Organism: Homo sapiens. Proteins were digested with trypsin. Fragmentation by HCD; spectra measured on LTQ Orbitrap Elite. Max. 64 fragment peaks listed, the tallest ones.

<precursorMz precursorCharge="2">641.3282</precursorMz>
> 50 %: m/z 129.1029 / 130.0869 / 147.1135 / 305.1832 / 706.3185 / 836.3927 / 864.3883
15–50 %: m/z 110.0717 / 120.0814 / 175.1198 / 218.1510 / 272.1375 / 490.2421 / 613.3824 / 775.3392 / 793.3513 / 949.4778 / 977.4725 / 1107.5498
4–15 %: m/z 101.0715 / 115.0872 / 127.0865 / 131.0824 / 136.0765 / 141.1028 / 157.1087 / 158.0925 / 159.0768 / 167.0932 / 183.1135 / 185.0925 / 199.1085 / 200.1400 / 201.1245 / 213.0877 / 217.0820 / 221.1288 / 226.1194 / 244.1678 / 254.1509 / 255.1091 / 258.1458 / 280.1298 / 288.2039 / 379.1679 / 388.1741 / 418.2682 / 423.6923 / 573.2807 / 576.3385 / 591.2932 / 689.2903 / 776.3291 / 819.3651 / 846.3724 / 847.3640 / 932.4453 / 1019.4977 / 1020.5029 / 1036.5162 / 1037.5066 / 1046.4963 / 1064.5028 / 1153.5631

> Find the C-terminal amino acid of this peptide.
K, that is, lysine.

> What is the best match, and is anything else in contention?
{"RDAFTDSAISAK": "99%"}

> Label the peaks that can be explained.
147.1135 [y1], 218.1510 [y2], 305.1832 [y3], 418.2682 [y4], 576.3385 [y6], 272.1375 [b2], 490.2421 [b4], 591.2932 [b5], 706.3185 [b6], 793.3513 [b7], 864.3883 [b8], 977.4725 [b9], 1064.5028 [b10], 129.1029 [y1-H2O], 130.0869 [y1-NH3], 200.1400 [y2-H2O], 201.1245 [y2-NH3], 255.1091 [b2-NH3], 573.2807 [b5-H2O], 689.2903 [b6-NH3], 775.3392 [b7-H2O], 776.3291 [b7-NH3], 388.1741 [b7-H2O++], 846.3724 [b8-H2O], 847.3640 [b8-NH3], 423.6923 [b8-H2O++], 1046.4963 [b10-H2O], 836.3927 [a8], 949.4778 [a9], 1036.5162 [a10], 131.0824 [int. SA-CO], 159.0768 [int. SA], 217.0820 [int. TD], 120.0814 [immonium F]

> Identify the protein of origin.
Ataxin-2 (ATXN2, Q99700), residues 350 to 361.